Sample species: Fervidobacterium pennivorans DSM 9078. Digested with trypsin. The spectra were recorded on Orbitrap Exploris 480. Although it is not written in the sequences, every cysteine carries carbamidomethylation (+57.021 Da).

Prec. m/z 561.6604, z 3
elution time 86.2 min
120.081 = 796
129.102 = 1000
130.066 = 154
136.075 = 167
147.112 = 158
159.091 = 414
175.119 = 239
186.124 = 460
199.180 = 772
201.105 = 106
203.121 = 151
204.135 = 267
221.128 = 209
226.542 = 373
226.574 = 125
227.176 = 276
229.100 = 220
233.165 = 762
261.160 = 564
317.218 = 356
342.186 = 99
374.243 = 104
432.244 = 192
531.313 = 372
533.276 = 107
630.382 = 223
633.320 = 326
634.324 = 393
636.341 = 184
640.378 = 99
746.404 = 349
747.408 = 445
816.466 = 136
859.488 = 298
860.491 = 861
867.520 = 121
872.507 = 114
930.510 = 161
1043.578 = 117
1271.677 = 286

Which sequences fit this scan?
#1 ILGKPMINWVVDLGK (0.99)

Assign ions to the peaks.
129.102 = y1-H2O, 147.112 = y1, 159.091 = immonium W, 186.124 = y2-H2O, 199.180 = a2, 204.135 = y2, 227.176 = b2, 317.218 = y3, 342.186 = internal PMI, 432.244 = y4, 531.313 = y5, 630.382 = y6, 636.341 = y11++, 640.378 = b6, 816.466 = y7, 867.520 = b8, 930.510 = y8, 1043.578 = y9, 1271.677 = y11
Further peaks fit a co-eluting peptide: FLLLTLEDR/2 at m/z 560.32, with 175.119 = y1, 261.160 = b2, 374.243 = b3, 633.320 = y5, 746.404 = y6, 859.488 = y7